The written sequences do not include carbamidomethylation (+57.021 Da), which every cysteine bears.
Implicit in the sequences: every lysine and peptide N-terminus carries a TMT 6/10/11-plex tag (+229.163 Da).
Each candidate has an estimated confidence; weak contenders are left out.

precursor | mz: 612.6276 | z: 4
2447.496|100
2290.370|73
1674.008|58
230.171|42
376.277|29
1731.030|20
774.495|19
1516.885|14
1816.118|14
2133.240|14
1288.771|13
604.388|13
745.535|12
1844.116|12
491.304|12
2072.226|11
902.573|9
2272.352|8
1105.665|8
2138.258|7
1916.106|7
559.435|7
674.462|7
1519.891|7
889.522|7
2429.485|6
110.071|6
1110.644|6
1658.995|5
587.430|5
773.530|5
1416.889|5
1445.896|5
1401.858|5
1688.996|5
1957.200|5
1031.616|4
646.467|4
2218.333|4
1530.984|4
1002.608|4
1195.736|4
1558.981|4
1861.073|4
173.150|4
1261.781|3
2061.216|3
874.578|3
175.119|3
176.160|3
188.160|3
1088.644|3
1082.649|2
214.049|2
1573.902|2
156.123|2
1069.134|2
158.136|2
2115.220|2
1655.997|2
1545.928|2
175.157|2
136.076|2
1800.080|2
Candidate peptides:
* KSVEEGKIDGIIDK	almost certain, 99%
Modifications: only the fixed ones
Calculated mass: 2446.4818 Da
Mass error: -0.2 ppm
Bonds covered: 13 of 13
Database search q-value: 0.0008
Organism: Homo sapiens
Neutral mass: 2446.481 Da
Assigned peaks: 230.171: intact tag, 376.277: y1, 491.304: y2, 559.435: a1, 587.430: b1, 604.388: y3, 646.467: a2, 674.462: b2, 745.535: a3, 773.530: b3, 774.495: y5, 874.578: a4, 889.522: y6, 902.573: b4, 1002.608: y7, 1031.616: b5, 1088.644: b6, 1416.889: y9, 1445.896: b7, 1530.984: a8, 1545.928: y10, 1558.981: b8, 1655.997: b9-H2O, 1674.008: b9, 1731.030: b10, 1816.118: a11, 1844.116: b11, 1861.073: y13, 1957.200: b12, 2072.226: b13, 2447.496: p

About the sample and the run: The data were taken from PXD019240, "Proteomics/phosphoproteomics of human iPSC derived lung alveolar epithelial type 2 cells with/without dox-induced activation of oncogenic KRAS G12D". Material from Homo sapiens was analysed. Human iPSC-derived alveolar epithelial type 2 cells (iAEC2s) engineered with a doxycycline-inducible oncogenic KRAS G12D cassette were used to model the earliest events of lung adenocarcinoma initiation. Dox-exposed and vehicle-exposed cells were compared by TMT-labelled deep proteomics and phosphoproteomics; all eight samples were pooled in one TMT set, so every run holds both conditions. Enzymatic digestion was performed using trypsin. Instrument: Q Exactive HF-X. Fragment peaks have been charge-reduced to 1+ wherever their charge could be determined.